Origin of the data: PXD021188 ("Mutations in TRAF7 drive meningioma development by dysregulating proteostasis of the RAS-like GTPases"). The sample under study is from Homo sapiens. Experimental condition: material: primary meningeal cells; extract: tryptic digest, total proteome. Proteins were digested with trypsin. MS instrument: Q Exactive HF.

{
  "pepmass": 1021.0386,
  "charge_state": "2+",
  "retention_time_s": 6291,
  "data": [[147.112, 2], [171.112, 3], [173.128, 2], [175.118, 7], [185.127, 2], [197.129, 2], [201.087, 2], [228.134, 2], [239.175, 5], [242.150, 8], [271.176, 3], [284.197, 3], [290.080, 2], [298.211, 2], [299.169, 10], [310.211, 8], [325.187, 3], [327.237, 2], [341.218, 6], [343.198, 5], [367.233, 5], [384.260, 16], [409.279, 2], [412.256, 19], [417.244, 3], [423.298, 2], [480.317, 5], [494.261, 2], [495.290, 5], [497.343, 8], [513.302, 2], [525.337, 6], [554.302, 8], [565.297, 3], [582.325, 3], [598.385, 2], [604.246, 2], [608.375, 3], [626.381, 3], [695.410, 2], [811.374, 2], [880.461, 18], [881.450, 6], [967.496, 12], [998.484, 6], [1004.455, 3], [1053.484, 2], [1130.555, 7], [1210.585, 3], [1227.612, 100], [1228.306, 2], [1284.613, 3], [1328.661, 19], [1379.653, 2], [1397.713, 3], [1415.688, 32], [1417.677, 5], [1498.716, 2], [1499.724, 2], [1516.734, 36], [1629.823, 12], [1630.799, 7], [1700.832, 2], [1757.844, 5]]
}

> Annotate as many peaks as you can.
171.112 = b2, 175.118 = y1, 185.127 = AL internal, 242.150 = LGA internal, 284.197 = b3, 341.218 = b4, 343.198 = GALT internal, 384.260 = a5, 412.256 = b5, 417.244 = y3, 497.343 = a6, 525.337 = b6, 554.302 = y4, 608.375 = b7-H2O, 626.381 = b7, 695.410 = b8-H2O, 880.461 = y7, 967.496 = y8, 1130.555 = y9, 1210.585 = y10-NH3, 1227.612 = y10, 1328.661 = y11, 1415.688 = y12, 1498.716 = y13-H2O, 1499.724 = y13-NH3, 1516.734 = y13, 1629.823 = y14, 1700.832 = y15

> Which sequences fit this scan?
GLLGALTSTPYSPTQHLER
ID confidence: 0.99

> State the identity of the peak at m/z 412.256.
What appears at m/z 412.256 is b5, namely the first 5 residues (GLLGA), charge 1+.

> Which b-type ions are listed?
b2, b3, b4, b5, b6 and b7.

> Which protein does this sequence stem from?
CYFIP-related Rac1 interactor B (CYRIB, Q9NUQ9), residues 106 to 124.

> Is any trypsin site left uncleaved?
No, none.